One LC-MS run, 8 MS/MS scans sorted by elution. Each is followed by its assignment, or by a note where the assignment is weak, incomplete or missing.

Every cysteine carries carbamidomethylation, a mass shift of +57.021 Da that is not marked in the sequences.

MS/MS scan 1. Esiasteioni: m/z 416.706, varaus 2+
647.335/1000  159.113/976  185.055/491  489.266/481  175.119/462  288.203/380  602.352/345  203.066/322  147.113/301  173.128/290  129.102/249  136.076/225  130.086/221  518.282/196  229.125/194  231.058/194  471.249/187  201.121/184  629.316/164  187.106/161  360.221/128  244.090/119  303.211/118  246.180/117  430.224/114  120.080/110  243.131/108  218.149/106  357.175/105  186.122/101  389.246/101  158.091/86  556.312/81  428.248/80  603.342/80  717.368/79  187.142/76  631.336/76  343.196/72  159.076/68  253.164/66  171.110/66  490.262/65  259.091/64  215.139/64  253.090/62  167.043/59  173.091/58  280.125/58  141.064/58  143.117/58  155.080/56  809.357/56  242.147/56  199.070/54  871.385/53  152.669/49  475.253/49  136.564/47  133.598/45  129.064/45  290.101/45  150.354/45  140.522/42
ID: DDLENVK (0.95)
PTMs: none
Theoretical neutral mass: 831.3974 Da
Explained intensity: 27%
Identified fragments: 489.27 y4, 602.35 y5, 203.07 a2, 147.11 y1, 129.10 y1-H2O, 130.09 y1-NH3, 231.06 b2, 471.25 y4-H2O, 360.22 y3, 246.18 y2, 357.18 internal LEN, 717.37 y6, 343.20 y3-NH3

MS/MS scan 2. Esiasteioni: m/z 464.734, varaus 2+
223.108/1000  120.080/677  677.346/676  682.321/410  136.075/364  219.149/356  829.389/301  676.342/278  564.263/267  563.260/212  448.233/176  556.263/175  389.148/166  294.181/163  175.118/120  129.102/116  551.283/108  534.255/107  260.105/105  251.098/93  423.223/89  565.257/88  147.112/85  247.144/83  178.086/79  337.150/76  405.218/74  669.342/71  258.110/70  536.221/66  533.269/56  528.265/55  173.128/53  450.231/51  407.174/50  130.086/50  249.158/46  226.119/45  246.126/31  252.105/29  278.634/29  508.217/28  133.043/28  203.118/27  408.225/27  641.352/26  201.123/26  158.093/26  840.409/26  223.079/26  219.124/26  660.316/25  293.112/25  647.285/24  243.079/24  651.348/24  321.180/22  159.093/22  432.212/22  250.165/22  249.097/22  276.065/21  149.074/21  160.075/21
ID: VFMQEFK (0.95)
PTMs: none
Theoretical neutral mass: 927.4524 Da
Explained intensity: 37%
Identified fragments: 120.08 imm. F, 682.32 y5, 219.15 a2, 829.39 y6, 389.15 internal MQE, 294.18 y2, 129.10 y1-H2O, 551.28 y4, 534.26 y4-NH3, 423.22 y3, 147.11 y1, 247.14 b2, 536.22 internal FMQE, 533.27 y4-H2O, 407.17 internal FMQ, 130.09 y1-NH3

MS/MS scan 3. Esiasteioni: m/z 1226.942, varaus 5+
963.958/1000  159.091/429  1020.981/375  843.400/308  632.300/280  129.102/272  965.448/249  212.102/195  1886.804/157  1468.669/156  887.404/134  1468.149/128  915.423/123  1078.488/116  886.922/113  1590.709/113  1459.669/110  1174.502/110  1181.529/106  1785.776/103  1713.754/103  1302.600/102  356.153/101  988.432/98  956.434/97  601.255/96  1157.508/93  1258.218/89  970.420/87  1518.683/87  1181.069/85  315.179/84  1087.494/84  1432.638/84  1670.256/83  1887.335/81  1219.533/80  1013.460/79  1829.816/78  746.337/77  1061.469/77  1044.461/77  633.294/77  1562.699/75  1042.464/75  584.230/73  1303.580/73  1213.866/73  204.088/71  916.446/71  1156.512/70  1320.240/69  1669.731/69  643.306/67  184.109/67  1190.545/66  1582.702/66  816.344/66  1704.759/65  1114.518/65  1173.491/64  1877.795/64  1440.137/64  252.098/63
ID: unassigned

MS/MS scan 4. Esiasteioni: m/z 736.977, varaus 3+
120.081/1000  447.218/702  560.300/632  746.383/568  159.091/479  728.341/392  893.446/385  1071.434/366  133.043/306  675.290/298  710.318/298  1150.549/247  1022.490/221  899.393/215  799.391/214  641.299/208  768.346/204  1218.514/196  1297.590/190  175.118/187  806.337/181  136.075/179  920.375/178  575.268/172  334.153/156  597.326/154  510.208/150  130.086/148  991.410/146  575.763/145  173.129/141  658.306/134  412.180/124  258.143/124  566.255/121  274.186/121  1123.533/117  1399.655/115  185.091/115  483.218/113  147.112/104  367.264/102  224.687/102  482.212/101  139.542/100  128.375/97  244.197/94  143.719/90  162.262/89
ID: HSFTMAMNAFGDMTSEEFR (0.99)
PTMs: none
Theoretical neutral mass: 2207.9074 Da
Explained intensity: 28%
Identified fragments: 120.08 imm. F, 1071.43 y9, 675.29 b6, 899.39 y7, 768.35 y6, 1218.51 y10, 175.12 y1, 806.34 b7, 920.38 b8, 334.15 y5^2, 991.41 b9
Apparently also in the isolation window: EGFGHLSPTGTTEFWLGNEK/3 at m/z 736.35, with 147.11 y1, 447.22 y4, 560.30 y5, 641.30 b6, 746.38 y6, 893.45 y7, 1022.49 y8, 1123.53 y9

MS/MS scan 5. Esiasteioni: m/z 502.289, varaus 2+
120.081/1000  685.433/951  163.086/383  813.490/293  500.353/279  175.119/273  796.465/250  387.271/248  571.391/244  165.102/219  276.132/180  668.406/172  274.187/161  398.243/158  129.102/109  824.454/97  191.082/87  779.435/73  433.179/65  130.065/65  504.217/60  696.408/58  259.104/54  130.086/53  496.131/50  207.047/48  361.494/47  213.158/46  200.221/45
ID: unassigned

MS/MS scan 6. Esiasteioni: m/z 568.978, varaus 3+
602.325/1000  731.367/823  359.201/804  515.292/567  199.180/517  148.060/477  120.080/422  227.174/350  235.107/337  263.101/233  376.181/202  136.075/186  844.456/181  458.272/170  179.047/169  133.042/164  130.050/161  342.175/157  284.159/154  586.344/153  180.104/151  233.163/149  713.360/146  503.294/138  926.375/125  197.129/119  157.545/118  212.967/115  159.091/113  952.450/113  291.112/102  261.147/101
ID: LLIYSASNLQSGVPSR (0.85); or another sequence or form (0.15)
PTMs: none
Theoretical neutral mass: 1703.9206 Da
Explained intensity: 61%
Identified fragments: 602.33 y6, 731.37 y14-NH3^2, 359.20 y3, 515.29 y5, 199.18 a2, 227.17 b2, 136.08 imm. Y, 844.46 b8-H2O, 458.27 y4, 342.18 y3-NH3, 284.16 internal VPS, 180.10 y3^2, 713.36 y7-NH3, 197.13 internal VP

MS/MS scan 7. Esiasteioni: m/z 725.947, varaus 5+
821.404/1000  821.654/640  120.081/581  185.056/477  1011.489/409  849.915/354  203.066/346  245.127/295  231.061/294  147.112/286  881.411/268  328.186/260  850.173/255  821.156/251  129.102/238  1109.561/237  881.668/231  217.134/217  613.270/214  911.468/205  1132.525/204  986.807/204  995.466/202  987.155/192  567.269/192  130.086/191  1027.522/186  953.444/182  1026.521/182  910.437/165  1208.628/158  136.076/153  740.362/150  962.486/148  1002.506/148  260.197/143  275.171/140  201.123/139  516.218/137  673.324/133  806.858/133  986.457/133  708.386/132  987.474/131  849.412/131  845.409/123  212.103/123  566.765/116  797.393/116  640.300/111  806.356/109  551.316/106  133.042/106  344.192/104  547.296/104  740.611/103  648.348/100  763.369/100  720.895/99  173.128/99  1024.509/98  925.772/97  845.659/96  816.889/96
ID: unassigned

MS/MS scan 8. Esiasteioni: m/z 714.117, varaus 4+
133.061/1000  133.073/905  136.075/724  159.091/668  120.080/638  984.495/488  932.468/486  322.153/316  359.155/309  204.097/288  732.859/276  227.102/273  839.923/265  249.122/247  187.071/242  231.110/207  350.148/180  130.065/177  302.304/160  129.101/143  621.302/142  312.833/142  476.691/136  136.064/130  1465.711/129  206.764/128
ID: unidentified

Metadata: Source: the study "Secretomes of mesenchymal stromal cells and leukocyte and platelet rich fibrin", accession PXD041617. The sample under study is from Homo sapiens. Conditioned media (48 h supplement-free culture or L-PRF), 3 kDa ultrafiltration, BCA assay, 10 µg protein trypsin digested; 0.5 µg peptides on Ultimate 3000 nano-LC with Orbitrap Exploris 480, label-free quantitation. Conditions of this sample: material: L-PRF conditioned medium; extract: conditioned medium, 3 kDa ultrafiltration. The digestion used trypsin. Dissociation method: HCD.